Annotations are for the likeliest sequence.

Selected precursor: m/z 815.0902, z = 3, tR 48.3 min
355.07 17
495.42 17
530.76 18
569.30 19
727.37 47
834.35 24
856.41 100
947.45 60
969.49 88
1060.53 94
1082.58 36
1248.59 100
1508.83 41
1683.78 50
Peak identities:
y7	727.37
y8	856.41
b9	947.45
y9	969.49
b10	1060.53
y10	1082.58
b12	1248.59
Plausible peptides:
  YPNTGTEALLMGILIEGTSFTSK: 0.90
Mods: none
Monoisotopic mass: 2442.2352 Da
Precursor mass error: +5.5 ppm
Matched intensity: 74%
Bond coverage: 7 of 22
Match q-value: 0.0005
Stretches of unproven order: Y1-L9, M11-G12, G17-K23

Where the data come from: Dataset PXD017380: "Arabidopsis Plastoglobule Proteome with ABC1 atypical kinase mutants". organism=Arabidopsis thaliana. Conditions of this sample: strain: Col-0; time: 2.5 weeks growth; medium: soil, 16 hour photoperiod. Protease used: trypsin. The mass spectrometer used for acquisition was Q Exactive.